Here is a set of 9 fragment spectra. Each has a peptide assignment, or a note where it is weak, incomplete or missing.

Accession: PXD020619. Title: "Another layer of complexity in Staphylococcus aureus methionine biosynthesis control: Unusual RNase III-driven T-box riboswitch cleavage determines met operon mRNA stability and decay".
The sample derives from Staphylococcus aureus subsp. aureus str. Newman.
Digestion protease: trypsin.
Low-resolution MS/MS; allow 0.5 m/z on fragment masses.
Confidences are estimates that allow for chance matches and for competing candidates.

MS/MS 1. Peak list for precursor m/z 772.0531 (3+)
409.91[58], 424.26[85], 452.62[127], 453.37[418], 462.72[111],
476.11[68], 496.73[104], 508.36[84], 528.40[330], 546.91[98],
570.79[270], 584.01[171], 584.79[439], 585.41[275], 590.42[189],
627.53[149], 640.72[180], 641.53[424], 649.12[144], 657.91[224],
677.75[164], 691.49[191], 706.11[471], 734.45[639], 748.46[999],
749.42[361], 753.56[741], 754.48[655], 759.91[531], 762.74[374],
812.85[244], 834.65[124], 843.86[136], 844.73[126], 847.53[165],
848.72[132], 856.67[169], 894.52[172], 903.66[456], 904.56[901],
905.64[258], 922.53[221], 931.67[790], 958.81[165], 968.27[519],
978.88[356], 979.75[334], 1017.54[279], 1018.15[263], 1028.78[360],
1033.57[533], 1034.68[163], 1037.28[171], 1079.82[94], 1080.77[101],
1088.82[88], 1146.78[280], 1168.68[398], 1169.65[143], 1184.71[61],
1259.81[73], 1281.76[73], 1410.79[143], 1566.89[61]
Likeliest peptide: SGK(+8.01)VEHYDMIIEGVGTHPNSK(+8.01)
Match probability: 99%
PTMs: a heavy SILAC label on K3 and a heavy SILAC label on K21; Intensity explained: 66%; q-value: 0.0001; Protein's organism: Staphylococcus aureus
Peak assignments:
424.26: y8^2+
453.37: y4
462.72: b8^2+
508.36: y10-H2O^2+
528.40: b9^2+
584.79: b10^2+
590.42: y5
641.53: b11^2+
691.49: y6
706.11: b12^2+
734.45: b13^2+
748.46: y7
749.42: y7 iso1
753.56: y14^2+
812.85: b15^2+
847.53: y8
894.52: y16-H2O^2+
903.66: y16^2+
904.56: y9
905.64: y9 iso1
922.53: b17-H2O^2+
931.67: b17^2+
968.27: y17^2+
1017.54: y18^2+
1033.57: y10
1034.68: y10 iso1
1037.28: b19^2+
1080.77: b20^2+
1146.78: y11
1168.68: b10
1169.65: b10 iso1
1259.81: y12
1281.76: b11
1410.79: b12
1566.89: b14

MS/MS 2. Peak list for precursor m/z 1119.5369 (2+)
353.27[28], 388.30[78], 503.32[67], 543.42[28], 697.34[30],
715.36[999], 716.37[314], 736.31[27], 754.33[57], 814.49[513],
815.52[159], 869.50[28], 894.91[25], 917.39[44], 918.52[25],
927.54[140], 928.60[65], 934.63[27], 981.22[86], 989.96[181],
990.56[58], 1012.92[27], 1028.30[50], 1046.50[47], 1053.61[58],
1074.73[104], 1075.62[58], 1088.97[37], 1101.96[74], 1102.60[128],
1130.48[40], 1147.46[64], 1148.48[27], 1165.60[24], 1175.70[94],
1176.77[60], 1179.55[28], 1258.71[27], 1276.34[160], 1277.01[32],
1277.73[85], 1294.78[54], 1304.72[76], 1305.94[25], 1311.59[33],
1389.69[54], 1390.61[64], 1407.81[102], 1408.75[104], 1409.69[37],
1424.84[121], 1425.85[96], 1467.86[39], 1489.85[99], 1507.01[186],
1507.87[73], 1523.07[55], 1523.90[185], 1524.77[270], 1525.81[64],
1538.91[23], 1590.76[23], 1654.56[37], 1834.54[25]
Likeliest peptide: (+57.02)-QLATNEGYETFIVPDDVGGR
Match probability: 65%
Also possible: anything else [35%]
Peak assignments:
353.27: b3-NH3
388.30: y4
503.32: y5
697.34: b6-NH3
715.36: y7
716.37: y7 iso1
754.33: b7-NH3
814.49: y8
815.52: y8 iso1
917.39: b8-NH3
918.52: b8-NH3 iso1
927.54: y9
928.60: y9 iso1
934.63: b8
1046.50: b9-NH3
1074.73: y10
1075.62: y10 iso1
1147.46: b10-NH3
1148.48: b10-NH3 iso1
1175.70: y11
1176.77: y11 iso1
1304.72: y12
1311.59: b11
1407.81: b12-NH3
1408.75: b12-NH3 iso1
1424.84: b12
1425.85: b12 iso1
1467.86: y13
1523.90: b13
1524.77: y14
1525.81: y14 iso1

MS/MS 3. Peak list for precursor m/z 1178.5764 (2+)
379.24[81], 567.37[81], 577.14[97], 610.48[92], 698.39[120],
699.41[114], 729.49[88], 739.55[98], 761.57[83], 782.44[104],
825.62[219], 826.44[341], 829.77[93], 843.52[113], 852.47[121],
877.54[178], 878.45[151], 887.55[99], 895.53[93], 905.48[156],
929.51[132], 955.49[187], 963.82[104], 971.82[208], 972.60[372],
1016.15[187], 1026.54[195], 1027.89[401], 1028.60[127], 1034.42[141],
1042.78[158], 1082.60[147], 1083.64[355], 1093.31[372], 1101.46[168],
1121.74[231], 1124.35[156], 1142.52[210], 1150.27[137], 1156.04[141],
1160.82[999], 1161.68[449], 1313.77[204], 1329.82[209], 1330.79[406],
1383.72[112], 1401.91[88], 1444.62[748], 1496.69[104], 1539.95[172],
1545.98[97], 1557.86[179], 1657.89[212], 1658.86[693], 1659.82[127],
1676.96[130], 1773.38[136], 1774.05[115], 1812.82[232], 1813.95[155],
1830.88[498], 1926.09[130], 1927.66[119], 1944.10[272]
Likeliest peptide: NGLQLGDTLNC(+57.02)SGAESYK(+8.01)EGVK(+8.01)
Match probability: 99%
PTMs: carbamidomethylation on C11, a heavy SILAC label on K18 and a heavy SILAC label on K22; Intensity explained: 47%; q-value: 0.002; Protein's organism: Staphylococcus aureus
Peak assignments:
698.39: b7
739.55: y6
782.44: b8-NH3
826.44: y7
887.55: y16^2+
895.53: b9-NH3
955.49: y8
972.60: y18^2+
1026.54: y9 or b10
1083.64: y10
1093.31: y20^2+
1121.74: y21^2+
1330.79: y12
1383.72: b14-H2O
1401.91: b14
1444.62: y13
1557.86: y14
1658.86: y15
1659.82: y15 iso1
1774.05: y16
1812.82: y17-H2O
1813.95: y17-H2O iso1
1830.88: y17
1944.10: y18

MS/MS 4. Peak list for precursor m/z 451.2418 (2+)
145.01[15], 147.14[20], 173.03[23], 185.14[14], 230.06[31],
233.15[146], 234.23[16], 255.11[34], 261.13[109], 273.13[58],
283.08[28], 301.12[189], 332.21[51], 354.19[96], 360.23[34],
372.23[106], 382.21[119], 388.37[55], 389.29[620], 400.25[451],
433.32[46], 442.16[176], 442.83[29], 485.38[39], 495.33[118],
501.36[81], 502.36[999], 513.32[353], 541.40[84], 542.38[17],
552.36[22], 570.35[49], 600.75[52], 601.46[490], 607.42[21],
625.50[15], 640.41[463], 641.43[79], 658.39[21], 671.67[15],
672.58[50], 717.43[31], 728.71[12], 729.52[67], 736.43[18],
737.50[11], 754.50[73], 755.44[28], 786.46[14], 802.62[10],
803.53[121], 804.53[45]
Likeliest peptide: SPSQLGFR(+10.01)
Match probability: 98%
PTMs: a heavy SILAC label on R8; Intensity explained: 53%; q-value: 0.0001; Protein's organism: Staphylococcus aureus
Peak assignments:
255.11: b3-NH3
332.21: y2
372.23: y3-NH3 or a4
382.21: b4-H2O
389.29: y3
400.25: b4
442.16: parent-H2O^2+
495.33: b5-H2O
502.36: y4
513.32: b5
552.36: b6-H2O
570.35: b6

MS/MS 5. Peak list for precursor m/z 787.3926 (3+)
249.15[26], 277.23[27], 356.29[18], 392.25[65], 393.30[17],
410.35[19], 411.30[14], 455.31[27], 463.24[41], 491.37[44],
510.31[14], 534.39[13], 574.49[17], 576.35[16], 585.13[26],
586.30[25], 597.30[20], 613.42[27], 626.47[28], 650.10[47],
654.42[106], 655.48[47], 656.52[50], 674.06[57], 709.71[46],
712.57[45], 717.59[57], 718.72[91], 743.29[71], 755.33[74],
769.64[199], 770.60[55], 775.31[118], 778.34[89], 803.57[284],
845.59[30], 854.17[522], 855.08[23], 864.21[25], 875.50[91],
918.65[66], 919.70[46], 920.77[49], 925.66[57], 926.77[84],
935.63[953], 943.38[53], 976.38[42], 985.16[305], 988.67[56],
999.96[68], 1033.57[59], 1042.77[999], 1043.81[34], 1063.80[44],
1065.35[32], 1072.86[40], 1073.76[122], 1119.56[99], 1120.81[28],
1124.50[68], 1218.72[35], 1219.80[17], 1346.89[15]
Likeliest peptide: LYDVYTGIQNGTLEDK(+8.01)NGWR(+10.01)
Match probability: 90%
PTMs: a heavy SILAC label on K16 and a heavy SILAC label on R20; Intensity explained: 65%; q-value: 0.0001; Protein's organism: Staphylococcus aureus
Peak assignments:
249.15: a2
277.23: b2
392.25: b3
393.30: b3 iso1
491.37: b4
597.30: y10^2+
654.42: b5 or y11^2+
718.72: y12^2+
755.33: b6
775.31: y13^2+ or b14-H2O^2+
803.57: y14^2+
854.17: y15^2+
925.66: b8
926.77: y16-H2O^2+
935.63: y16^2+
985.16: y17^2+
1042.77: y18^2+
1119.56: y9-NH3

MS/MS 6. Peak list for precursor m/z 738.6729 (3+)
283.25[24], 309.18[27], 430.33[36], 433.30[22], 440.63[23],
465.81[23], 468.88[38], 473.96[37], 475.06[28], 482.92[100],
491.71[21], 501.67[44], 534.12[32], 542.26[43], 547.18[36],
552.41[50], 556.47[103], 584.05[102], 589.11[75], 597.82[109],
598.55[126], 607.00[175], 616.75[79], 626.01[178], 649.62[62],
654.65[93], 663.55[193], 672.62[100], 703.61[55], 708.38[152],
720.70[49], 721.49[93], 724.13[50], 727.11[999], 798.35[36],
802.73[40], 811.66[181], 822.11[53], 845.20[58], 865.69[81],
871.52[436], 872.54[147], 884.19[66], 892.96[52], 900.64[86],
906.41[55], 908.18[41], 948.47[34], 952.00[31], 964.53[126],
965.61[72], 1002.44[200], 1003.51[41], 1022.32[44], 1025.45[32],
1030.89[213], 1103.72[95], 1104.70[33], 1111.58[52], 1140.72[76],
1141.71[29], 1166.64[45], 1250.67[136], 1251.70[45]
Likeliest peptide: QHQIENDVFTMYDYFQK(+8.01)
Match probability: 99%
PTMs: a heavy SILAC label on K17; Intensity explained: 52%; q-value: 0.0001; Protein's organism: Staphylococcus aureus
Peak assignments:
283.25: y2
430.33: y3
433.30: b7^2+
482.92: b8^2+
552.41: y8^2+
556.47: b9^2+
597.82: b10-H2O^2+
607.00: b10^2+
626.01: y9^2+
663.55: b11-H2O^2+
672.62: b11^2+
708.38: y5
811.66: b13^2+
865.69: b7
871.52: y6
872.54: y6 iso1
892.96: b14^2+
964.53: b8
965.61: b8 iso1
1002.44: y7
1003.51: y7 iso1
1030.89: b16^2+
1103.72: y8
1104.70: y8 iso1
1111.58: b9
1250.67: y9
1251.70: y9 iso1

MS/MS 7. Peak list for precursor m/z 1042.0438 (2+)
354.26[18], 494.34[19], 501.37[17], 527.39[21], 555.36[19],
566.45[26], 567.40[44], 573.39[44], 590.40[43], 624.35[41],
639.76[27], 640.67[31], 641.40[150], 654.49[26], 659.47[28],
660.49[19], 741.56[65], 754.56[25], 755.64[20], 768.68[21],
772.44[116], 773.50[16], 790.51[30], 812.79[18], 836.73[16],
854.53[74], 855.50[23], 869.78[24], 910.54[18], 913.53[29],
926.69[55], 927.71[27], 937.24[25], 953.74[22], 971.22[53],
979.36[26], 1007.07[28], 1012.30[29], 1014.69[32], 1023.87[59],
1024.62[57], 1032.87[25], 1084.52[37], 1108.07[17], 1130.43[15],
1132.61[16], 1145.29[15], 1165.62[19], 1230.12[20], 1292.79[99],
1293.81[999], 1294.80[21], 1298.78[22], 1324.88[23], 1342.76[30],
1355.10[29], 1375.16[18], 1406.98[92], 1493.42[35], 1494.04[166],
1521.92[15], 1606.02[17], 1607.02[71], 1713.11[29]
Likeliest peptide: NGASFISIPQDVISSPVESK(+8.01)
Match probability: 99%
PTMs: a heavy SILAC label on K20; Intensity explained: 59%; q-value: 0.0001; Protein's organism: Staphylococcus aureus
Peak assignments:
567.40: y5
573.39: b6-NH3
590.40: b6
654.49: y6
659.47: b7-H2O
741.56: y7
772.44: b8-H2O
790.51: b8
854.53: y8
855.50: y8 iso1
953.74: y9
1293.81: y12
1294.80: y12 iso1
1324.88: b13-H2O
1342.76: b13
1406.98: y13
1494.04: y14
1607.02: y15
1713.11: b17

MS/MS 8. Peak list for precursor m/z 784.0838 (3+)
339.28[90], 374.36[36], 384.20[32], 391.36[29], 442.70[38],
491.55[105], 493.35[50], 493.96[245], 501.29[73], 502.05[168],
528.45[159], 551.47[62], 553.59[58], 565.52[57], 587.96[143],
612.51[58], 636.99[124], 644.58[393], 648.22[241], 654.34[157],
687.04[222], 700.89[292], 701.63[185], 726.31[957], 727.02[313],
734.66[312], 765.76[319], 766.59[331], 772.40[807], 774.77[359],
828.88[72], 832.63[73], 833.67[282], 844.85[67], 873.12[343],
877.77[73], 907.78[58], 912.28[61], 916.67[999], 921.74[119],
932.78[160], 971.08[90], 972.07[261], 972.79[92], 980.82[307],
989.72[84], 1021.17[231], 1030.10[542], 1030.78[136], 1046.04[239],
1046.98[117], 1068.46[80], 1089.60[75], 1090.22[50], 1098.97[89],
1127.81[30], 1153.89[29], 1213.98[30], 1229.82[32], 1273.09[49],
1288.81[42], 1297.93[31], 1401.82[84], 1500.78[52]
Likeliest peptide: QYVQSGDYHNILVVGADK(+8.01)LSK(+8.01)
Match probability: 99%
PTMs: a heavy SILAC label on K18 and a heavy SILAC label on K21; Intensity explained: 45%; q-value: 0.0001; Protein's organism: Staphylococcus aureus
Peak assignments:
339.28: y6^2+
374.36: b3-NH3
391.36: b3
491.55: y4
501.29: b4-H2O
587.96: b10-H2O^2+
636.99: y12^2+
644.58: b11-H2O^2+
654.34: y18^3+
734.66: y7
833.67: y8
844.85: y15^2+
873.12: y16^2+ or b16^2+
907.78: y17-H2O^2+
916.67: y17^2+
921.74: b17-H2O^2+
932.78: y9
980.82: y18^2+
989.72: b18-H2O^2+
1021.17: y19-H2O^2+
1030.10: y19^2+
1046.04: y10 or b19-H2O^2+
1098.97: b20^2+
1273.09: y12
1288.81: b11-NH3
1401.82: b12-NH3
1500.78: b13-NH3

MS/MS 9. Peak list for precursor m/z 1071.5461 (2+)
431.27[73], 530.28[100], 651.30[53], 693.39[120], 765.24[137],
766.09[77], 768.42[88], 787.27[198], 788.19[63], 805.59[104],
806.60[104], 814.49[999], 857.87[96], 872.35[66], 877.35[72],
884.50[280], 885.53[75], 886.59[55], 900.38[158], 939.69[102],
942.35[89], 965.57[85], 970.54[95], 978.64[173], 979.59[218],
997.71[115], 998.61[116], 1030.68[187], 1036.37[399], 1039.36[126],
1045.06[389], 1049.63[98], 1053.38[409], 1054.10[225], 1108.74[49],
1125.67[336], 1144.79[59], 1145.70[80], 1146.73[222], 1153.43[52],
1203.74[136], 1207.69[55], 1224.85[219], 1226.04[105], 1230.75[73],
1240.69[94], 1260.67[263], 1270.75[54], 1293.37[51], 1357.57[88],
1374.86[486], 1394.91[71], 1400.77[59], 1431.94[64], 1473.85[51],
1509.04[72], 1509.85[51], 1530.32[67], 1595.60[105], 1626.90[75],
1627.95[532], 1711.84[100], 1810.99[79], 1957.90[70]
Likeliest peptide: LAGEGSPGVNGGPAGDLYVVFR(+10.01)
Match probability: 99%
PTMs: a heavy SILAC label on R22; Intensity explained: 44%; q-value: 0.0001; Protein's organism: Staphylococcus aureus
Peak assignments:
431.27: y3
530.28: y4
651.30: b8-H2O
693.39: y5
768.42: b9
805.59: y16-H2O^2+
806.60: y6
814.49: y16^2+
939.69: b11
970.54: y20-H2O^2+
978.64: y8
979.59: y20^2+ or b12-NH3
1049.63: y9
1146.73: y10
1203.74: y11
1260.67: y12
1374.86: y13
1473.85: y14
1627.95: y16
1711.84: b19
1810.99: b20